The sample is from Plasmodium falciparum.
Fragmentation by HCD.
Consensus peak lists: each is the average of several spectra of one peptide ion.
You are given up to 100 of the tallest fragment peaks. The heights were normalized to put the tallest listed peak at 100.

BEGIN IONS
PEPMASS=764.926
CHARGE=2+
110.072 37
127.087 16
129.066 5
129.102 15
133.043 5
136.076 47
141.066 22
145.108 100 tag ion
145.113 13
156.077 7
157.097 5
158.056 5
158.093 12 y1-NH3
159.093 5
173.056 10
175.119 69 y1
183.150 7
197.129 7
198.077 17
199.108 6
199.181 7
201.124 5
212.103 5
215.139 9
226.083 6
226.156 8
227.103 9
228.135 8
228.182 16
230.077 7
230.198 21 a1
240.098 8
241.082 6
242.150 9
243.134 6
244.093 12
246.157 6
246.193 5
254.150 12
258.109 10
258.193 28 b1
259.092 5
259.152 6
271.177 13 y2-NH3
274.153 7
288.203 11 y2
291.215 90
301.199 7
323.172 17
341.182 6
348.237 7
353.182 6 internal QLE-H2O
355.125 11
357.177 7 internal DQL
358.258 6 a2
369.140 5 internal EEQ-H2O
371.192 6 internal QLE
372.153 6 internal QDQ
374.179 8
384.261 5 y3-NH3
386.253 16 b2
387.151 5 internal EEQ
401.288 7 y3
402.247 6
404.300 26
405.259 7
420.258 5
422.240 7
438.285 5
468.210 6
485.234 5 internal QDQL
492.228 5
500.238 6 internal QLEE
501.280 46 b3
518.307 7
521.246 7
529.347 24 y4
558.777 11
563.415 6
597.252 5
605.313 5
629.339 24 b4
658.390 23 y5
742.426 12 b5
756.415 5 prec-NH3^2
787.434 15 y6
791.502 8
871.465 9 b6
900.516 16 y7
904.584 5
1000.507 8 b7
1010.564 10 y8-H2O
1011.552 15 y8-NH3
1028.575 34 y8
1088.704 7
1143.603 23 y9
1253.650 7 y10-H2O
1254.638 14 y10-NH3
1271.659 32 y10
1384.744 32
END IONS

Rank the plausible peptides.
(+144.10)-IQDQLEEQLIR
Est. probability: 99%
Other candidates: -